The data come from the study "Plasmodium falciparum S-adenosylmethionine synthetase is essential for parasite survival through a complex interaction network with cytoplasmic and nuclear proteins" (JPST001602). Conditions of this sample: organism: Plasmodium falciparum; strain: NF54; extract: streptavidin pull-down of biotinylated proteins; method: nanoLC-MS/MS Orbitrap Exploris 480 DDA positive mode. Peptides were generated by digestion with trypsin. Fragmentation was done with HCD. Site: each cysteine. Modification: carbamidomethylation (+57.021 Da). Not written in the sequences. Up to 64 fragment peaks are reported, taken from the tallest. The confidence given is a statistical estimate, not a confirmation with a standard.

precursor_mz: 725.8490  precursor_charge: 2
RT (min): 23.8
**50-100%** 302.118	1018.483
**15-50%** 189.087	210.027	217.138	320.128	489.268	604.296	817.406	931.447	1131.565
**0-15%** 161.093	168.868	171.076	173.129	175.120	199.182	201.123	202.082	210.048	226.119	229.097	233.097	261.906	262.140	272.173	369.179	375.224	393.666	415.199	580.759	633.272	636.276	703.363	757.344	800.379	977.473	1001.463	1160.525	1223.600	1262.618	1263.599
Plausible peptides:
1) STMLSNNVDNLDK | very high, 99%
PTMs: none | Calculated monoisotopic mass: 1449.6770 Da | Precursor error: +4.5 ppm | Matched intensity: 71% | Backbone bonds with an ion: 10 of 12 | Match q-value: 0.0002 | Cleavage: one end was not made by the enzyme | Order not shown by the fragments: S1-T2, D12-K13
Explained peaks:
161.093 a2
171.076 b2-H2O
173.129 LS-CO internal
189.087 b2
201.123 LS internal
202.082 SN internal
233.097 TM internal
262.140 y2
302.118 b3-H2O
320.128 b3
375.224 y3
415.199 b4-H2O
489.268 y4
604.296 y5
703.363 y6
800.379 y7-NH3
817.406 y7
931.447 y8
1001.463 y9-NH3
1018.483 y9
1131.565 y10